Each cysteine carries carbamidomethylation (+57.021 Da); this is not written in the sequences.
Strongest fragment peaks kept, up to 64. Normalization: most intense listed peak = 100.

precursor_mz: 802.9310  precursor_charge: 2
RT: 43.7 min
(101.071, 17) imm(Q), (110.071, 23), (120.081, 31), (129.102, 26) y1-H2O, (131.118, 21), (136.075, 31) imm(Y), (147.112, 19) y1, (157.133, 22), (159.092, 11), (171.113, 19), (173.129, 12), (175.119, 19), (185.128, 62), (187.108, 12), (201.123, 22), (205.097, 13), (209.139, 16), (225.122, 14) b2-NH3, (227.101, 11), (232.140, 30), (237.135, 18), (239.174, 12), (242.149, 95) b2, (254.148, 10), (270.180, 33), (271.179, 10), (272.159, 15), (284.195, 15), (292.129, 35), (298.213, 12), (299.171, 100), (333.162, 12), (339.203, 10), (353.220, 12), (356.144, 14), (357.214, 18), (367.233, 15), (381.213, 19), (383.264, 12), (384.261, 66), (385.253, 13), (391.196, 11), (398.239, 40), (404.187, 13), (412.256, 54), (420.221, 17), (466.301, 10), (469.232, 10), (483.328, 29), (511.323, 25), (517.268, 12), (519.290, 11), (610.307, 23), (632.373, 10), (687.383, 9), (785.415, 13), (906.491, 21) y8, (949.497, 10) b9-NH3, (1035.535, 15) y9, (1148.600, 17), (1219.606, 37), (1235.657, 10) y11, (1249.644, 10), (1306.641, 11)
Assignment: LQQSLEGPIYDLTK - high
Elemental formula: C72H117N17O24; Precursor error: +1.1 ppm; Share of listed intensity explained: 19%; Bonds covered: 5 of 13; Neutral mass: 1603.847 Da; Peptide ends: one end was not made by the enzyme; Order taken from the database: L1-Q2, S4-L5, G7-T13

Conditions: The sample was obtained from Arabidopsis thaliana. Sample conditions: material: anthers; time: flower stage 12-15; genotype: QQS overexpression (35S:QQS-Flag); extract: anti-FLAG immunoprecipitation. The proteins were cleaved with trypsin. Mass spectrometer: LTQ. Fragmentation method: HCD.